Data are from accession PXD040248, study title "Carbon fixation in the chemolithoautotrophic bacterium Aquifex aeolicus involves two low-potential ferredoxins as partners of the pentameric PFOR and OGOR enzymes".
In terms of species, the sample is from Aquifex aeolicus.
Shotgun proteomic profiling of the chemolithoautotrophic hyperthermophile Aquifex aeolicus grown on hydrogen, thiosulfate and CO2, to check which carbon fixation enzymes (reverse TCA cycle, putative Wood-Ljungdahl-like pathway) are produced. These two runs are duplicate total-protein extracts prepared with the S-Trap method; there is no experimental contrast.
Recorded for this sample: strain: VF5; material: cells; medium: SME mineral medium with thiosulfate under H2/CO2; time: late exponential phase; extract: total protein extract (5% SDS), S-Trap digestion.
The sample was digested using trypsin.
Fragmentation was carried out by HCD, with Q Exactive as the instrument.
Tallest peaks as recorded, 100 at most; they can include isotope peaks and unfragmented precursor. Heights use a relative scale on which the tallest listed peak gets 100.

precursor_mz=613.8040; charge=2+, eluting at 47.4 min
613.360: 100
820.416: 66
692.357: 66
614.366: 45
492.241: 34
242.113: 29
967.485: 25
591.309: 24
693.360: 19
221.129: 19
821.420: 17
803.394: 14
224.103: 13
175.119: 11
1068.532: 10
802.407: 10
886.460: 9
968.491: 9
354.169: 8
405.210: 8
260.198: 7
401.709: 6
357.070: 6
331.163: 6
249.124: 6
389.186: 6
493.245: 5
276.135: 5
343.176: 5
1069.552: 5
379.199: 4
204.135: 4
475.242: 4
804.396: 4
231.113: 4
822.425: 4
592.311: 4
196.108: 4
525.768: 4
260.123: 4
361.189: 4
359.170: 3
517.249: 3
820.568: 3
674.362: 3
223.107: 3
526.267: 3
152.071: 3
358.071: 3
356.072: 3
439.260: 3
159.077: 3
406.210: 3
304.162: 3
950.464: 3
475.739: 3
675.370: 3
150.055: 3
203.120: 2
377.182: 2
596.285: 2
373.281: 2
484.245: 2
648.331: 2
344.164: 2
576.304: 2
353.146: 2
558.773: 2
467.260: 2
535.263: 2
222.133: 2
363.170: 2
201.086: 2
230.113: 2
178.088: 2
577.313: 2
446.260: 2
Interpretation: GTTFQTVSTER - 0.99
Modified residues: none
Molecular formula: C51H83N15O20
Theoretical neutral mass: 1225.5939 Da
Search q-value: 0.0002
Source protein: RCK C-terminal domain-containing protein (aq_2028, O67822)
Taxon: Aquifex aeolicus
Precursor neutral mass: 1225.593 Da
Specificity: one end was not made by the enzyme
Labelled peaks:
820.416: y7
692.357: y6
492.241: y4
242.113: b3-H2O
967.485: y8
591.309: y5
693.360: y6 13C
221.129: internal TF-CO
821.420: y7 13C
803.394: y7-NH3
175.119: y1
1068.532: y9
802.407: y7-H2O
968.491: y8 13C
405.210: y3
401.709: y7-H2O 2+
249.124: internal TF
389.186: b4-H2O
493.245: y4 13C
276.135: internal FQ
475.242: y8-H2O 2+
804.396: y7-NH3 13C
231.113: internal TF-H2O
822.425: y7 13C2
592.311: y5 13C
525.768: y9-H2O 2+
260.123: b3
359.170: internal TFQ-H2O
526.267: y9-H2O 2+ 13C
159.077: b2
406.210: y3 13C
304.162: y2
950.464: y8-NH3
475.739: y8-H2O 2+ 13C
377.182: internal TFQ
484.245: y8 2+
222.133: internal TF-CO 13C
230.113: internal QT